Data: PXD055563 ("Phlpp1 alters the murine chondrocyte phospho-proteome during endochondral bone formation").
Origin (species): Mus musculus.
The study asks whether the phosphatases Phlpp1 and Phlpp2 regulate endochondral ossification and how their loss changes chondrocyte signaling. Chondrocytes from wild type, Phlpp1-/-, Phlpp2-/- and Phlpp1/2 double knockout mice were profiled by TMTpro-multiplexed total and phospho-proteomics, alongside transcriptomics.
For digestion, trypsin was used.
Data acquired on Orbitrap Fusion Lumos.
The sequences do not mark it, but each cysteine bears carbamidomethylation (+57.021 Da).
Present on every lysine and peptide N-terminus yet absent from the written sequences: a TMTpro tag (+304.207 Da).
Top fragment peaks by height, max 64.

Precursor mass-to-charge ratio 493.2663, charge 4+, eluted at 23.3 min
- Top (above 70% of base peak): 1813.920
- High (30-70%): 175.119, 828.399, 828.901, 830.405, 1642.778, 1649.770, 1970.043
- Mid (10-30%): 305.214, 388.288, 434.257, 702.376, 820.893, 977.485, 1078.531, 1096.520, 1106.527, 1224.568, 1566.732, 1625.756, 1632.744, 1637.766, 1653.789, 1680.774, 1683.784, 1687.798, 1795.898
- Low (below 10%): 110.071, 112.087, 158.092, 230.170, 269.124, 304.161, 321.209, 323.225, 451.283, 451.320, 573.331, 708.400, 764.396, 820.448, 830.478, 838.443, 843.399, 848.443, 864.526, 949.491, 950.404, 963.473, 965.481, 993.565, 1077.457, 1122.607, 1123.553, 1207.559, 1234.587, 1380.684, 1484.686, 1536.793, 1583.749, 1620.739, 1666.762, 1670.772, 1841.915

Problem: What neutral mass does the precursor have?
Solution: Multiplying (m/z − 1.00728) by 4 gives a neutral mass of 1969.036 Da.

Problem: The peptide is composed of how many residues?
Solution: It has 10 residues.

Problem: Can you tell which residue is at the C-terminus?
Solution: That is arginine (R).

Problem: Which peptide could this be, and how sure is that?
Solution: {"EREEEEQKER": 0.99}

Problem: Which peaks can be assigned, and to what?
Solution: 112.09: Imm-R-NH3, 158.09: y1-NH3, 175.12: y1, 304.16: y2, 305.21: whole tag, 434.26: b1, 573.33: b2-NH3, 702.38: b3-NH3, 820.45: a4, 848.44: b4, 864.53: y4, 949.49: a5, 977.49: b5, 993.57: y5, 1078.53: a6, 1106.53: b6, 1122.61: y6, 1234.59: b7, 1380.68: y8, 1536.79: y9, 1970.04: precursor

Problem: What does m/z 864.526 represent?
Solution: The signal at m/z 864.526 is annotated y4: the last 4 residues (QKER), charge 1+.

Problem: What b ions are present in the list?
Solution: b1, b4, b5, b6 and b7.

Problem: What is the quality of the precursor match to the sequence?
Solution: Against the calculated m/z of 493.2663, the error is 0.0 ppm.

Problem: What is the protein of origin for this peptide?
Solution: Apoptotic chromatin condensation inducer in the nucleus (Acin1, Q9JIX8), residues 1253 to 1262.